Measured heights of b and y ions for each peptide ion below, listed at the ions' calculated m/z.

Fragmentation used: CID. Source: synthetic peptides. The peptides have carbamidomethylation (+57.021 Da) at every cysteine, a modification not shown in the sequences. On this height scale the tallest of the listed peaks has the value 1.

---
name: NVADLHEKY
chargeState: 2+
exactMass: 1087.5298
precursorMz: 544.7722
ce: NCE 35
mz: [454.235, 875.426, 513.267, 487.751, 182.081, 907.463, 214.119, 439.219, 438.217, 779.368, 804.389, 400.183, 576.278, 650.326, 689.362, 285.156, 310.176, 345.184, 390.188]
RelativeIntensity: [1.00, 0.79, 0.50, 0.33, 0.29, 0.25, 0.21, 0.21, 0.17, 0.17, 0.17, 0.12, 0.12, 0.12, 0.12, 0.08, 0.08, 0.08, 0.08]
ann: ["b(8)++", "y(7)", "b(5)", "y(8)++", "y(1)", "b(8)", "b(2)", "y(3)", "y(7)++", "b(7)", "y(6)", "b(4)", "y(4)", "b(6)", "y(5)", "b(3)", "y(2)", "y(5)++", "b(7)++"]

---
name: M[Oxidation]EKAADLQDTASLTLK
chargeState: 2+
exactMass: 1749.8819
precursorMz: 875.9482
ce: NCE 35
mz: [737.909, 1089.615, 1346.716, 1275.679, 1204.642, 733.445, 848.472, 662.281, 976.531, 775.365, 802.430, 1018.451, 547.254, 561.361, 903.424, 1190.536, 361.245, 632.398, 1390.652, 405.180, 424.740, 746.353, 1277.568, 474.329, 476.217, 560.253, 673.862, 695.830, 1604.784, 452.216, 509.729, 545.311, 639.288, 1119.499, 1474.811, 277.085, 638.343, 1491.700, 1603.854]
RelativeIntensity: [1.00, 0.92, 0.88, 0.77, 0.73, 0.58, 0.58, 0.54, 0.42, 0.31, 0.31, 0.31, 0.23, 0.23, 0.23, 0.23, 0.19, 0.19, 0.19, 0.15, 0.15, 0.15, 0.15, 0.12, 0.12, 0.12, 0.12, 0.12, 0.12, 0.08, 0.08, 0.08, 0.08, 0.08, 0.08, 0.04, 0.04, 0.04, 0.04]
ann: ["y(14)++", "y(10)", "y(13)", "y(12)", "y(11)", "y(7)", "y(8)", "b(6)", "y(9)", "b(7)", "y(15)++", "b(9)", "b(5)", "y(5)", "b(8)", "b(11)", "y(3)", "y(6)", "b(13)", "b(3)", "y(8)++", "b(14)++", "b(12)", "y(4)", "b(4)", "b(10)++", "y(13)++", "b(13)++", "b(15)", "b(8)++", "b(9)++", "y(10)++", "b(12)++", "b(10)", "y(14)", "b(2)", "y(12)++", "b(14)", "y(15)"]

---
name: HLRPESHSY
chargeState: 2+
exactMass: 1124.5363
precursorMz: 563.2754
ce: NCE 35
mz: [472.738, 429.222, 633.347, 857.438, 875.401, 251.150, 269.113, 407.251, 493.204, 719.299, 406.172, 720.379, 438.204, 988.485, 494.746, 182.081, 252.656]
RelativeIntensity: [1.00, 0.54, 0.28, 0.27, 0.19, 0.12, 0.12, 0.12, 0.12, 0.12, 0.08, 0.08, 0.06, 0.05, 0.04, 0.03, 0.01]
ann: ["b(8)++", "b(7)++", "b(5)", "b(7)", "y(7)", "b(2)", "y(2)", "b(3)", "y(4)", "y(6)", "y(3)", "b(6)", "y(7)++", "y(8)", "y(8)++", "y(1)", "b(4)++"]